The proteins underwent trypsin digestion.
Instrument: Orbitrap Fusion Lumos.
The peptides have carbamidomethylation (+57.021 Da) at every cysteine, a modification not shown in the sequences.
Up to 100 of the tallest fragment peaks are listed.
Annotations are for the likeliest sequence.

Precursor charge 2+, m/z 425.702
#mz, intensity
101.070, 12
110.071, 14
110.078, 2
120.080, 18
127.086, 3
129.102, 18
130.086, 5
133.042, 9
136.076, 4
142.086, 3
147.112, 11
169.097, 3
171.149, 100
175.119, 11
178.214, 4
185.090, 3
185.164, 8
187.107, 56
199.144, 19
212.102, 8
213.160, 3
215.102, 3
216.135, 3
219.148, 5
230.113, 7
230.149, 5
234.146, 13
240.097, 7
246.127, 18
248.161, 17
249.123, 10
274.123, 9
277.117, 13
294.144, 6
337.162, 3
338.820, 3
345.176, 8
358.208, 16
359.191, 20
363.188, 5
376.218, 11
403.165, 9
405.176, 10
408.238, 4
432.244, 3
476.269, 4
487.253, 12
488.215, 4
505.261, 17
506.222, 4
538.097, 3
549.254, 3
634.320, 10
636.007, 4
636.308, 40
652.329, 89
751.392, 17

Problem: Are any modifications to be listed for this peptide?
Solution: No modification to report.

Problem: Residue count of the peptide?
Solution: It has 7 residues.

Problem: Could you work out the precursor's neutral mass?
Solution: Result 849.389 Da; calc: (m/z − 1.00728) × 2.

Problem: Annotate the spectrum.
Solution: y1 (147.112); y2 (234.146); y3 (363.188); y4 (476.269); y5 (636.308); b2 (215.102); b4 (488.215); y1-H2O (129.102); y1-NH3 (130.086); y2-H2O (216.135); y3-H2O (345.176); a2 (187.107); int. CLE (403.165); immonium C(cam) (133.042)

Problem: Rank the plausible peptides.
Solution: {"DVCLESK": "95%"}

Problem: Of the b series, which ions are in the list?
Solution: b2 and b4.